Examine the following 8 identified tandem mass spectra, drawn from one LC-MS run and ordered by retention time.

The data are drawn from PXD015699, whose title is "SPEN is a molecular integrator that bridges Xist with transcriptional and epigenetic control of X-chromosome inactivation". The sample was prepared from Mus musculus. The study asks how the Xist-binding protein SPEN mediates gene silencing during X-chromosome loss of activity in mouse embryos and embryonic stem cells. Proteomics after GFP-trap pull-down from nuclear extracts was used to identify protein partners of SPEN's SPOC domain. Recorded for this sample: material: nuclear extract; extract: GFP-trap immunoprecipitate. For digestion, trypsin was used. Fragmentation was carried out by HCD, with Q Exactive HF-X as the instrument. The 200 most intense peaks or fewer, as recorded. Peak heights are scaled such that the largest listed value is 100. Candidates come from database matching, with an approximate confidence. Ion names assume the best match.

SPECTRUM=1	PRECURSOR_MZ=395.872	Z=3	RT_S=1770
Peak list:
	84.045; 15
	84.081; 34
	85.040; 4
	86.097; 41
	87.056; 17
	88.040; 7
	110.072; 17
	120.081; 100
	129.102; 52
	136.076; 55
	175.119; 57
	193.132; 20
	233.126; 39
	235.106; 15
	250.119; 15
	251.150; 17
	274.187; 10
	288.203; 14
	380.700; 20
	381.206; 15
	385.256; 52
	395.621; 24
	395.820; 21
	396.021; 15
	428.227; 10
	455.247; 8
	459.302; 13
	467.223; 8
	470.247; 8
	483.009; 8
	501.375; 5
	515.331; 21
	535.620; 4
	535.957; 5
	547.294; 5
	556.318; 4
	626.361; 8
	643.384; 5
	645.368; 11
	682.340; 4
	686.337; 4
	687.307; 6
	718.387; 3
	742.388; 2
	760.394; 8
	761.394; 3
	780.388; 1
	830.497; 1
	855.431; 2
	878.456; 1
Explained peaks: 175.119 y1, 288.203 y2, 385.256 y3, 193.132 y3 2+, 556.318 y5, 251.150 b2, 467.223 b4, 687.307 b6, 84.045 immonium E-H2O, 86.097 immonium L/I, 87.056 immonium N, 110.072 immonium H, 136.076 immonium Y
What it could be:
- LHESYGNPLR, 0.99
Chemical formula: C52H80N16O16
From protein: YEATS domain-containing protein 4 (Yeats4, Q9CR11)

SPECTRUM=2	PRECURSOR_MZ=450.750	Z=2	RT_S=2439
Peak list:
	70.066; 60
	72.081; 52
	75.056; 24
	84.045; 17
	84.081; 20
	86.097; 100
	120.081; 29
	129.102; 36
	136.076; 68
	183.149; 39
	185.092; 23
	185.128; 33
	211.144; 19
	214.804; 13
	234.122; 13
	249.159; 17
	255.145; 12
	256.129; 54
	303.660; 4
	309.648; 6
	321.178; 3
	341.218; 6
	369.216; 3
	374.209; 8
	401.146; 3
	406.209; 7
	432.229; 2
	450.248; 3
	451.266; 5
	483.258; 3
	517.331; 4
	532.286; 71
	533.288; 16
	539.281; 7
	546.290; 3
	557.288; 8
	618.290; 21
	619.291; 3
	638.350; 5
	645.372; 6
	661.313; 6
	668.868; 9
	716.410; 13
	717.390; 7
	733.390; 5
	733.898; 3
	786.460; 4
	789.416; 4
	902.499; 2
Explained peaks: 532.286 y4, 645.372 y5, 716.410 y6, 185.092 b2, 256.129 b3, 369.216 b4, 255.145 y2-NH3, 341.218 a4, 183.149 int IP-CO, 185.128 int AI, 211.144 int IP, 374.209 int IPY, 70.066 immonium P, 86.097 immonium L/I, 136.076 immonium Y, 533.288 y4 13C
What it could be:
- SPAIPYPR, 0.90
Chemical formula: C42H65N11O11
From protein: BCL-6 corepressor (Bcor, Q8CGN4)

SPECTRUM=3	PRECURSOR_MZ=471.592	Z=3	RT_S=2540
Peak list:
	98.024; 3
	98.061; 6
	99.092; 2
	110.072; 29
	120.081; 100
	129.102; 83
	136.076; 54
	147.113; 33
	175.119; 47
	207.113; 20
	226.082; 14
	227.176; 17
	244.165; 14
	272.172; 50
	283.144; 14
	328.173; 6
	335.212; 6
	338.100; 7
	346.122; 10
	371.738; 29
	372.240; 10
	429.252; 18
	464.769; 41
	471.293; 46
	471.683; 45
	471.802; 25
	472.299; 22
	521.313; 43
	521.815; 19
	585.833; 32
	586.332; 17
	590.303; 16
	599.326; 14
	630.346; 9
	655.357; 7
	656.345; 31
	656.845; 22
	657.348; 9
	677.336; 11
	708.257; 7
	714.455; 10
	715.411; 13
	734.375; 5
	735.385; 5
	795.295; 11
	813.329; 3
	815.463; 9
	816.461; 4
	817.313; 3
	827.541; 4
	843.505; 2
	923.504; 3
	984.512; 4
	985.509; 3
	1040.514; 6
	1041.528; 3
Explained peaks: 175.119 y1, 371.738 y7 2+, 429.252 y8 2+, 464.769 y9 2+, 521.313 y10 2+, 585.833 y11 2+, 226.082 b2-NH3, 372.240 y7 2+ 13C, 521.815 y10 2+ 13C, 586.332 y11 2+ 13C
What it could be:
- NQELADAVLAGRR, 0.99
Chemical formula: C58H101N21O20
From protein: Polyamine-modulated factor 1 (Pmf1, Q9CPV5)

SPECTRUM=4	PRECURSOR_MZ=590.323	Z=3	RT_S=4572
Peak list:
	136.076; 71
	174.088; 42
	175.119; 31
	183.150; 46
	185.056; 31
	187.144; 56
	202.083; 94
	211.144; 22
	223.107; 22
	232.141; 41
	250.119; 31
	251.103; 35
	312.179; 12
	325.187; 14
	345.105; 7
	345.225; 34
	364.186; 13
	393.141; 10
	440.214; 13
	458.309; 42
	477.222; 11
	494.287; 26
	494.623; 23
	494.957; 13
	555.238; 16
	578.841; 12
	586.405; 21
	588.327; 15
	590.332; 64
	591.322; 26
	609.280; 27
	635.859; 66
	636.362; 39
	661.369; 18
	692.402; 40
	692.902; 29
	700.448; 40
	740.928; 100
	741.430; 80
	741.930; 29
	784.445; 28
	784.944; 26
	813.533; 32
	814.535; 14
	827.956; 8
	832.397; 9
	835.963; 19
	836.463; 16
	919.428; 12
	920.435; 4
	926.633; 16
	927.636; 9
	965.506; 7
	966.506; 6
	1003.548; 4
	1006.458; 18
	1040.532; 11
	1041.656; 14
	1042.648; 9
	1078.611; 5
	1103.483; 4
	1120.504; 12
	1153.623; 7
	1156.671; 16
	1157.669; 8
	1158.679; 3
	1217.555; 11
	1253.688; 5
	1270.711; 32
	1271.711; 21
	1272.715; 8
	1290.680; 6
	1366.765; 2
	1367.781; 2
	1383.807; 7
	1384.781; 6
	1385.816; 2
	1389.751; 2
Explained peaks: 175.119 y1, 232.141 y2, 345.225 y3, 458.309 y4, 586.405 y5, 700.448 y6, 813.533 y7, 1156.671 y10, 578.841 y10 2+, 1270.711 y11, 635.859 y11 2+, 1383.807 y12, 692.402 y12 2+, 740.928 y13 2+, 494.287 y13 3+, 784.445 y14 2+, 827.956 y15 2+, 202.083 b2, 1253.688 y11-NH3, 1366.765 y12-NH3, 185.056 b2-NH3, 174.088 a2, 183.150 int PL-CO, 211.144 int PL, 325.187 int PLN, 345.105 int NDD, 440.214 int PLND, 555.238 int PLNDD, 494.623 y13 3+ 13C, 494.957 y13 3+ 13C2, 636.362 y11 2+ 13C, 692.902 y12 2+ 13C, 741.430 y13 2+ 13C, 741.930 y13 2+ 13C2, 784.944 y14 2+ 13C, 814.535 y7 13C, 1157.669 y10 13C, 1158.679 y10 13C2, 1271.711 y11 13C, 1272.715 y11 13C2
What it could be:
- NSSPLNDDLLNKLIGR, 0.99
Chemical formula: C75H129N23O26
From protein: Dual specificity protein kinase TTK (Ttk, P35761)

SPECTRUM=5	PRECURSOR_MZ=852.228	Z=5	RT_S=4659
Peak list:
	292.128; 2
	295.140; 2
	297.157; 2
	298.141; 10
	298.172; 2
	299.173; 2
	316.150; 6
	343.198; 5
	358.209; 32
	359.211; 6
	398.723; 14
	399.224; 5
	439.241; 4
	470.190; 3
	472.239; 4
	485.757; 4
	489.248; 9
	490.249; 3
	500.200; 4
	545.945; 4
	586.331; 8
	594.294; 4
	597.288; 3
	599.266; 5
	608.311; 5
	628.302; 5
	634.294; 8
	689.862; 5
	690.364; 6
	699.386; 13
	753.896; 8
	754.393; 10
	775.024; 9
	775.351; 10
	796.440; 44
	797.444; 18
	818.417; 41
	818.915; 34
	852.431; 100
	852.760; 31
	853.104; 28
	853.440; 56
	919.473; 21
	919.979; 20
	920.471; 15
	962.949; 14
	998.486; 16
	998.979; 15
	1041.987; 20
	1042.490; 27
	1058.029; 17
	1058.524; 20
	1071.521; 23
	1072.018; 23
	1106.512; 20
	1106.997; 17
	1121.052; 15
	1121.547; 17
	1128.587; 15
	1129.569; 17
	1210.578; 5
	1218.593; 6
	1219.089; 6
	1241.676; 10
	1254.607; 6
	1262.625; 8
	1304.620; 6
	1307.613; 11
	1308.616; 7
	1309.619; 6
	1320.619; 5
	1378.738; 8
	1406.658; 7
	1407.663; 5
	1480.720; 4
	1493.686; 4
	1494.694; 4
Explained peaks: 358.209 y3, 489.248 y4, 699.386 y6, 796.440 y7, 398.723 y7 2+, 1128.587 y10, 1241.676 y11, 1378.738 y12, 689.862 y12 2+, 919.473 y16 2+, 1058.029 y18 2+, 1218.593 y21 2+, 753.896 b14 2+, 818.417 b15 2+, 545.945 b15 3+, 998.486 b19 2+, 1210.578 b22 2+, 298.141 int EVS-H2O, 299.173 int LGQ, 316.150 int EVS, 439.241 int PPLM, 470.190 int PEDQ, 500.200 int PESGE, 599.266 int PESGEV, 359.211 y3 13C, 399.224 y7 2+ 13C, 490.249 y4 13C, 690.364 y12 2+ 13C, 754.393 b14 2+ 13C, 797.444 y7 13C, 818.915 b15 2+ 13C, 919.979 y16 2+ 13C, 998.979 b19 2+ 13C, 1058.524 y18 2+ 13C, 1219.089 y21 2+ 13C
What it could be:
- TVKPPEDQLKPESGEVSSSFNYSMLQHLGQFPPLMPNK, 0.90
Chemical formula: C190H294N48O59S2
From protein: Probable helicase with zinc finger domain (Helz, Q6DFV5)

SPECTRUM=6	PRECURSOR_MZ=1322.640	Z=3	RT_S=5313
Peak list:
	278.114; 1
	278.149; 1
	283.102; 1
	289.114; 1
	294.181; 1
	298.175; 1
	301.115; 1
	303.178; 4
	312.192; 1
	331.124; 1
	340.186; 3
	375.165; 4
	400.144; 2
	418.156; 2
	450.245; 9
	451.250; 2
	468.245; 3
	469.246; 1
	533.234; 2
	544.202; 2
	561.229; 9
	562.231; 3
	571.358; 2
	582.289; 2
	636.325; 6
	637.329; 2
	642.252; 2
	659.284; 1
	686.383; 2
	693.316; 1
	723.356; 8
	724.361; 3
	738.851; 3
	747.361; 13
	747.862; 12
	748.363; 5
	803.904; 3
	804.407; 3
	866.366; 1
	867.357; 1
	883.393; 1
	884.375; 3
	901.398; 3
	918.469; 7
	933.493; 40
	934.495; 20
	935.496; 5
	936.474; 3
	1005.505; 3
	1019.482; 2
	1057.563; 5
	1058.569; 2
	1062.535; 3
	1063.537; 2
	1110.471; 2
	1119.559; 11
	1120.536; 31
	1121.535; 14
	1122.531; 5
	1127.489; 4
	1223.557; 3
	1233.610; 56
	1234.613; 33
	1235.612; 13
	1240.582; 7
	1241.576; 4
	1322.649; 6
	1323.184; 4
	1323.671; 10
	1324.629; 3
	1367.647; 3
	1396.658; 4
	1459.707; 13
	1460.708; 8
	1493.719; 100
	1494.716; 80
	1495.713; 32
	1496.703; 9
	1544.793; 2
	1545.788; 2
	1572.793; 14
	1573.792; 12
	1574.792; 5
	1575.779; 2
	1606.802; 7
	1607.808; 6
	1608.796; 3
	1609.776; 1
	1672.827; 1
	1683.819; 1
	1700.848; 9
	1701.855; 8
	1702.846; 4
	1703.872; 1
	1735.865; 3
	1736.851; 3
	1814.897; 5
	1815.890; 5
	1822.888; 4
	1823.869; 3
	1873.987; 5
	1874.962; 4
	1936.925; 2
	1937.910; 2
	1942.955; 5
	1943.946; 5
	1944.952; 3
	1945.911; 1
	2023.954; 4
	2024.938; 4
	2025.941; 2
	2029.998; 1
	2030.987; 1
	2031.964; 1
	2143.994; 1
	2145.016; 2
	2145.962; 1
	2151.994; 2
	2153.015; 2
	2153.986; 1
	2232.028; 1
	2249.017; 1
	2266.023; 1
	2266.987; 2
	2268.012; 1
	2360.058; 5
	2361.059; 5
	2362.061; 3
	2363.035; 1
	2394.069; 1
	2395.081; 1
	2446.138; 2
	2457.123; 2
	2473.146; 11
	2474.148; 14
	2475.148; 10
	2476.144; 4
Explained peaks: 303.178 y2, 450.245 y3, 636.325 y4, 723.356 y5, 933.493 y7, 1062.535 y8, 1119.559 y9, 1396.658 y11, 1493.719 y12, 747.361 y12 2+, 1606.802 y13, 803.904 y13 2+, 1822.888 y15, 1936.925 y16, 2023.954 y17, 2151.994 y19, 571.358 b5, 686.383 b6, 918.469 b8, 1005.505 b9, 1120.536 b10, 1233.610 b11, 1459.707 b13, 1572.793 b14, 1700.848 b15, 1814.897 b16, 1942.955 b18, 2029.998 b19, 738.851 y12-NH3 2+, 2249.017 y20-NH3, 298.175 b3-H2O, 1683.819 b15-NH3, 1823.869 b33-NH3 2+, 1544.793 a14, 278.114 int YN, 283.102 int NGE-H2O, 289.114 int SNS, 301.115 int NGE, 331.124 int NSE, 340.186 int LPE, 375.165 int PYN, 418.156 int SNSE, 468.245 int PEIQ, 561.229 int PYNGE, 582.289 int PEIQN, 451.250 y3 13C, 469.246 int PEIQ 13C, 562.231 int PYNGE 13C, 637.329 y4 13C, 724.361 y5 13C, 747.862 y12 2+ 13C, 748.363 y12 2+ 13C2, 804.407 y13 2+ 13C, 934.495 y7 13C, 935.496 y7 13C2, 1063.537 y8 13C, 1121.535 b10 13C, 1122.531 b10 13C2, 1234.613 b11 13C, 1235.612 b11 13C2, 1460.708 b13 13C, 1494.716 y12 13C, 1495.713 y12 13C2, 1545.788 a14 13C, 1573.792 b14 13C, 1574.792 b14 13C2, 1607.808 y13 13C, 1701.855 b15 13C, 1702.846 b15 13C2, 1815.890 b16 13C, 1943.946 b18 13C, 1944.952 b18 13C2, 2030.987 b19 13C, 2153.015 y19 13C
What it could be:
- TITVRDTMSDLPEIQNGASNSEIPYNGEPLSWFQR, 0.98
Chemical formula: C172H265N47O59S
From protein: DNA (cytosine-5)-methyltransferase 1 (Dnmt1, P13864)

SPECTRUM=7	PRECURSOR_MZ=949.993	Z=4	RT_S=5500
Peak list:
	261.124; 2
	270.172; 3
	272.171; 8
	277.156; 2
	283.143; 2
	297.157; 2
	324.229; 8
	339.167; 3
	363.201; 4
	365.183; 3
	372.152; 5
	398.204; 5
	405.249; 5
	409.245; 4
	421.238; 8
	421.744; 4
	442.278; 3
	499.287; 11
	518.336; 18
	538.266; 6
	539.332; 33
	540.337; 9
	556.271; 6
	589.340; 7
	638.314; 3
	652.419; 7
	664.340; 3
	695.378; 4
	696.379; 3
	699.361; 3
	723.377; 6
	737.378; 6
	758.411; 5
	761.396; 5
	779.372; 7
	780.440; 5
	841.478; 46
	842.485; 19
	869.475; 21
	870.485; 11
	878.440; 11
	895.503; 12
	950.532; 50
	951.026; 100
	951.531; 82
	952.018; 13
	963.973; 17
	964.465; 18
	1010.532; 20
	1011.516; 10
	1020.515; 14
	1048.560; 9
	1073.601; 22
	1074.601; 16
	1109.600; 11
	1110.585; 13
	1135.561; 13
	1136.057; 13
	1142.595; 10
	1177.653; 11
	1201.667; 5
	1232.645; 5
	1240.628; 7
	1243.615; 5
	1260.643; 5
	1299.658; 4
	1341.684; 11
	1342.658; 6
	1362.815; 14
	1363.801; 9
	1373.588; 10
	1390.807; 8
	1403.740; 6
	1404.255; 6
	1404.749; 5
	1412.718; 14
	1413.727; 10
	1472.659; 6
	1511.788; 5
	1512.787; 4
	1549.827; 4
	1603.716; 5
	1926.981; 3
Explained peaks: 272.171 y2, 442.278 y4, 539.332 y5, 270.172 y5 2+, 652.419 y6, 895.503 y8, 1010.532 y9, 1109.600 y10, 1240.628 y11, 1341.684 y12, 1412.718 y13, 1511.788 y14, 1142.595 y32 3+, 372.152 b3, 540.337 y5 13C, 1413.727 y13 13C, 1512.787 y14 13C
What it could be:
- NEQNGAAAHVIAEDVKLLQFHVATMVDNELPGLPR, 0.90
Chemical formula: C166H266N48O52S
From protein: DNA-directed RNA polymerase II subunit RPB1 (Polr2a, P08775)

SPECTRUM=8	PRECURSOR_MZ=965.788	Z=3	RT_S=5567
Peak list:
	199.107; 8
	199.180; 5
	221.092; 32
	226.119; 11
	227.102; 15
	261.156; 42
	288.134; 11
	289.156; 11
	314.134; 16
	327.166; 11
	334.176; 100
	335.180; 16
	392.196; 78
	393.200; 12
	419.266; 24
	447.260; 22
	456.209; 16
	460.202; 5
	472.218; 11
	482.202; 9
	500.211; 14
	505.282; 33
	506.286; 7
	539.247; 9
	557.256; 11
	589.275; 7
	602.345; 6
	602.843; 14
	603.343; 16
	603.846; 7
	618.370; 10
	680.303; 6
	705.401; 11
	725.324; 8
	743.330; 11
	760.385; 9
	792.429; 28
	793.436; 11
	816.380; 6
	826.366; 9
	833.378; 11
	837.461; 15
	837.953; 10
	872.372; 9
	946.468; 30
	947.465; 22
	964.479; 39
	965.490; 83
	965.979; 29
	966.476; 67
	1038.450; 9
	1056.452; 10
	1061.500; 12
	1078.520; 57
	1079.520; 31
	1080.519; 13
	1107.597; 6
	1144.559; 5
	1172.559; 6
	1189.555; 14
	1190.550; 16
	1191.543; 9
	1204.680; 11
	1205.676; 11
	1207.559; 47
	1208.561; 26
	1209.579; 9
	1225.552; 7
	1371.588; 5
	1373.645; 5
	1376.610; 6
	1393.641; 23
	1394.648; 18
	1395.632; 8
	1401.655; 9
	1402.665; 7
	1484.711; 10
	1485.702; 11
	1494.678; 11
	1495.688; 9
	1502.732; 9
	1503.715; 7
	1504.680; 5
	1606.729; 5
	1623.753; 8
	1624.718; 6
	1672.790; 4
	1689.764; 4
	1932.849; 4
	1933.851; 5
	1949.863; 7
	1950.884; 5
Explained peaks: 261.156 y2, 392.196 y3, 505.282 y4, 618.370 y5, 705.401 y6, 792.429 y7, 1078.520 y10, 1207.559 y11, 1393.641 y12, 1494.678 y13, 1623.753 y14, 1949.863 y17, 221.092 b2, 334.176 b3, 447.260 b4, 760.385 b7, 946.468 b8, 1144.559 b10, 1401.655 b12, 1502.732 b13, 1061.500 y10-NH3, 1189.555 y11-H2O, 1190.550 y11-NH3, 1376.610 y12-NH3, 1606.729 y14-NH3, 1932.849 y17-NH3, 1484.711 b13-H2O, 1485.702 b13-NH3, 419.266 a4, 199.107 int PT, 227.102 int PE, 288.134 int TW, 314.134 int PES, 327.166 int PTQ, 456.209 int PTQE, 460.202 int TQET, 472.218 int SWPT, 500.211 int PESW, 557.256 int PTQET, 335.180 b3 13C, 393.200 y3 13C, 506.286 y4 13C, 793.436 y7 13C, 947.465 b8 13C, 1079.520 y10 13C, 1080.519 y10 13C2, 1191.543 y11-NH3 13C, 1208.561 y11 13C, 1394.648 y12 13C, 1402.665 b12 13C, 1495.688 y13 13C, 1933.851 y17-NH3 13C
What it could be:
- YGLLPESWPTQETWENGDSSLIMNK, 0.99
Chemical formula: C129H191N31O43S
From protein: Zinc finger and BTB domain containing 10 (Zbtb10, E9Q8X5)